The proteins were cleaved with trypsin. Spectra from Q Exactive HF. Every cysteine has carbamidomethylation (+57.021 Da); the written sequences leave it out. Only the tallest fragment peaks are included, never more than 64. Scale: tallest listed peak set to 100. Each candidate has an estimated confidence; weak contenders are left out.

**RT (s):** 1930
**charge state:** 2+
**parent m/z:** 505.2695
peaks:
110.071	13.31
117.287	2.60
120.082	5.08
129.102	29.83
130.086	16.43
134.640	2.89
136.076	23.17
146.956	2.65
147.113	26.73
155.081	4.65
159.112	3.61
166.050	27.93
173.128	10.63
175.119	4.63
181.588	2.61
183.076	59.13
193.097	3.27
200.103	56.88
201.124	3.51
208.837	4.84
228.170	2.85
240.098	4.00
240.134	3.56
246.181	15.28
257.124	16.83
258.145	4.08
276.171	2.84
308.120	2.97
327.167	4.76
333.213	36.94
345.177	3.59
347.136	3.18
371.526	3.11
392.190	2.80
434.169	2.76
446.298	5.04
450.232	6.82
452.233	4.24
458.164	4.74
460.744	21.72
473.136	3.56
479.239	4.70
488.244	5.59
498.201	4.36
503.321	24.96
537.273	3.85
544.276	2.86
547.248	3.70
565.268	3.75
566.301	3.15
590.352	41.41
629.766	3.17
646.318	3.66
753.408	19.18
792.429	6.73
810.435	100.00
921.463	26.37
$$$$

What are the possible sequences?
AQGYSGLSVK (0.99)

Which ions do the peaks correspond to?
| m/z | ion |
|---|---|
| 810.435 | y8+ |
| 183.076 | b2-NH3+ |
| 200.103 | b2+ |
| 590.352 | y6+ |
| 333.213 | y3+ |
| 129.102 | y1-H2O+ |
| 147.113 | y1+ |
| 921.463 | y9-NH3+ |
| 503.321 | y5+ |
| 136.076 | imm Y |
| 460.744 | y9-H2O++ |
| 753.408 | y7+ |
| 257.124 | b3+ |
| 130.086 | y1-NH3+ |
| 246.181 | y2+ |
| 173.128 | int. LS-CO |
| 792.429 | y8-H2O+ |
| 446.298 | y4+ |
| 258.145 | int. SGL |
| 240.098 | b3-NH3+ |
| 345.177 | int. SGLS |
| 240.134 | int. SGL-H2O |
| 201.124 | int. LS |
| 228.170 | y2-H2O+ |

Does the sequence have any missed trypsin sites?
Count: 0.

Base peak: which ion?
At m/z 810.435: y8+, corresponding to the last 8 residues (GYSGLSVK), charge 1+.